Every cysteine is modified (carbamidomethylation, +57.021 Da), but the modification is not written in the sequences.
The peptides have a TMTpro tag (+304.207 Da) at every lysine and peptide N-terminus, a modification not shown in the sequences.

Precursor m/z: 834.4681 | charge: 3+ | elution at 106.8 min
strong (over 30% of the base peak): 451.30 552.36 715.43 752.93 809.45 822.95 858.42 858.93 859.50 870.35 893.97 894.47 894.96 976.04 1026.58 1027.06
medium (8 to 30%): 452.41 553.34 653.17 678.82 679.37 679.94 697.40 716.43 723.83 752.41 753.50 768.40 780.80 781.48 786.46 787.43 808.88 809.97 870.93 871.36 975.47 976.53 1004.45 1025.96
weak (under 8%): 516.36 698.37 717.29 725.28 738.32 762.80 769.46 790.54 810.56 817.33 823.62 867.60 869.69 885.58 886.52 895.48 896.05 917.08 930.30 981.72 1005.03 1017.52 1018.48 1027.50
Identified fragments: 451.30 (y1) | 552.36 (y2) | 715.43 (y3) | 885.58 (y5) | 678.82 (b9 2+) | 752.41 (b10 2+) | 808.88 (b11 2+) | 858.42 (b12 2+) | 894.47 (b13 2+) | 975.47 (b14 2+) | 1025.96 (b15 2+) | 697.40 (y3-H2O) | 768.40 (y4-H2O) | 867.60 (y5-H2O) | 786.46 (y4 or y11 2+) | 452.41 (y1 13C) | 553.34 (y2 13C) | 716.43 (y3 13C)
Sequence: LGEYYLQNAFLVAYTK [90%]
Modified residues: only the fixed ones | Molecular formula: C107[13C]14H183N21[15N]4O31 | Calculated monoisotopic mass: 2500.3863 Da | Protein: Alpha-fetoprotein (AFP, P02771) | Protein's organism: Homo sapiens | Measured neutral mass: 2500.382 Da

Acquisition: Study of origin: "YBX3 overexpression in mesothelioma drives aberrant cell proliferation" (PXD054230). Sample organism: Homo sapiens. The sample: material: cultured cells; mixed conditions: mesothelioma patient-derived cell lines 7T, 8T, 13T and healthy primary control cells. Digested with trypsin. MS2 spectra: CID, acquired on Orbitrap Fusion Lumos. Fragment m/z values are accurate only to about 0.5.